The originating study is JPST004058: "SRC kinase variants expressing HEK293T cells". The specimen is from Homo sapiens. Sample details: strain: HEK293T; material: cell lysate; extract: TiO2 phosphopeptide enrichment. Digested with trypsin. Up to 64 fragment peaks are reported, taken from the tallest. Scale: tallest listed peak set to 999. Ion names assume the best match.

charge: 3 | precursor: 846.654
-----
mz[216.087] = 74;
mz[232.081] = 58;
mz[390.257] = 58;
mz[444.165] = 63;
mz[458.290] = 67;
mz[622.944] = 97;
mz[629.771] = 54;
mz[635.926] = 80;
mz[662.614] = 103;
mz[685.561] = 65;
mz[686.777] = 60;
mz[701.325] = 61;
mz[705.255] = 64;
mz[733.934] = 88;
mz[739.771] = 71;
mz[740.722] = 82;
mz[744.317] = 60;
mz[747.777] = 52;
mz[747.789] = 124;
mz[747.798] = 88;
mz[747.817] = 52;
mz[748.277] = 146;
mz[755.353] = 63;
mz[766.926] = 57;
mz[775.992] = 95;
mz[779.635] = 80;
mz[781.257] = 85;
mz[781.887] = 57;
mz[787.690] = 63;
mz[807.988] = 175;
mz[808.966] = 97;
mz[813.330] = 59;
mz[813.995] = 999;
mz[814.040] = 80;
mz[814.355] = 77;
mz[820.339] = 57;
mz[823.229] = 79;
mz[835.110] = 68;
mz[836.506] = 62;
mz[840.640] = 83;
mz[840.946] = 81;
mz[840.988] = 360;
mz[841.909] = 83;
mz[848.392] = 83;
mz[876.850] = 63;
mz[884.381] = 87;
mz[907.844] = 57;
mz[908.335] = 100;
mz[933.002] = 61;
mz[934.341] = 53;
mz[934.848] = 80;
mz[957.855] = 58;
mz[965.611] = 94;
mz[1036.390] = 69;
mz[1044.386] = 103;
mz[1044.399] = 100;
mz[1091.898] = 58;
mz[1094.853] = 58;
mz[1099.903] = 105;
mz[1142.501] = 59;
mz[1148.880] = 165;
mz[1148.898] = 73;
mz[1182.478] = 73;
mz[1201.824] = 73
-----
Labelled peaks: y7 at 755.353; y8 +E at 884.381; y13++ at 747.789; y16++ +EED at 934.341; y19++ +FS[Phospho]D at 1148.880; b8 at 1044.386; b11++ +GRD at 686.777; y19-H3PO4++ at 1099.903; b15-H3PO4++ at 907.844; b18-H3PO4++ at 1036.390; p-H3PO4+++ at 813.995; p-H2O+++ at 840.640; p-NH3+++ at 840.988; y16++ isotope at 934.848
Suggested sequence: LKFS[Phospho]DEEDGRDS[Phospho]DEEGAEGHR (probable, 90%)
PTMs: phosphorylation on S4 and phosphorylation on S12 | Chemical formula: C95H146N30O48P2 | Monoisotopic mass: 2536.9381 Da | Bonds covered: 6 of 20 | Protein: Protein PRRC2A (PRRC2A, P48634) | Protein positions: 339-359 | Species: Homo sapiens | Measured neutral mass: 2536.940 Da | Order taken from the database: L1-K2, F3-D5, E6-D8, G9-D11, S12-D13, E15-R21